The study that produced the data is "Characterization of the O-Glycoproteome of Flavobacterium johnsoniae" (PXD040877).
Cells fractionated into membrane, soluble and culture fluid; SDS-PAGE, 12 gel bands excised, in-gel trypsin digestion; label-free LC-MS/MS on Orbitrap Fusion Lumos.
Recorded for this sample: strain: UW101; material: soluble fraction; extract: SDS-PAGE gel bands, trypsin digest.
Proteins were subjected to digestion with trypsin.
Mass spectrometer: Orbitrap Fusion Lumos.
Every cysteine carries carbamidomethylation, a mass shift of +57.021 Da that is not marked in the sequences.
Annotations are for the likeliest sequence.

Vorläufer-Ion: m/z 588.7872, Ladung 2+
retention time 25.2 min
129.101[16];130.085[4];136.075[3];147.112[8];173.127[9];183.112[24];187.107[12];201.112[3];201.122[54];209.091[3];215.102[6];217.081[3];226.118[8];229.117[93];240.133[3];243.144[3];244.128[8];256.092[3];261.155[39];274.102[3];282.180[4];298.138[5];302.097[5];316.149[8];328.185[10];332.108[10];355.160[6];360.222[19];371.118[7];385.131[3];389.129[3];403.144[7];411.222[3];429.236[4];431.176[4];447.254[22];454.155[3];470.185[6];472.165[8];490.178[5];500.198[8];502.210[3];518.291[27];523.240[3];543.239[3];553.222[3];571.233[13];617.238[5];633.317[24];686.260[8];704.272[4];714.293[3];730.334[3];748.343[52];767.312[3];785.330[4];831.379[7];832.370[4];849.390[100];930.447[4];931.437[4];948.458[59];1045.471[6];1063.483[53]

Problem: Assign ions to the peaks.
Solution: y1 +K 147.112, y2 +N 261.155, y3 +V 360.222, y4 +S 447.254, y5 +A 518.291, y6 +D 633.317, y7 +D 748.343, y8 +T 849.390, y9 +V 948.458, y10 +D 1063.483, b2 +ID 229.117, b3 +V 328.185, b4 +T 429.236, y1-18 129.101, y1-17 130.085, y2-18 243.144, y2-17 244.128, y8-18 831.379, y8-17 832.370, y9-18 930.447, y9-17 931.437, y10-18 1045.471, y10-18^2+ 523.240, b4-18 411.222, a2 201.122, int SV 187.107, int DV 215.102, int TD 217.081, int DAS-18 256.092, int DAS 274.102, int DVT-18 298.138, int DDA 302.097, int DVT 316.149, int TDD 332.108, int DDAS 389.129, int TDDA 403.144, int DVTD 431.176

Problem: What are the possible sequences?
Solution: IDVTDDASVNK, secure

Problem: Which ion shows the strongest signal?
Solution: The annotation at m/z 849.390 is y8, which stands for the last 8 residues (TDDASVNK), charge 1+.

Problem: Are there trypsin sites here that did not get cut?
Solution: None.

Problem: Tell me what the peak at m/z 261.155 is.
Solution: For m/z 261.155, the assignment is y2: the last 2 residues (NK), charge 1+.

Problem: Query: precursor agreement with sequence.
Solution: The m/z should be 588.7908 in theory, so the error is -6.1 ppm.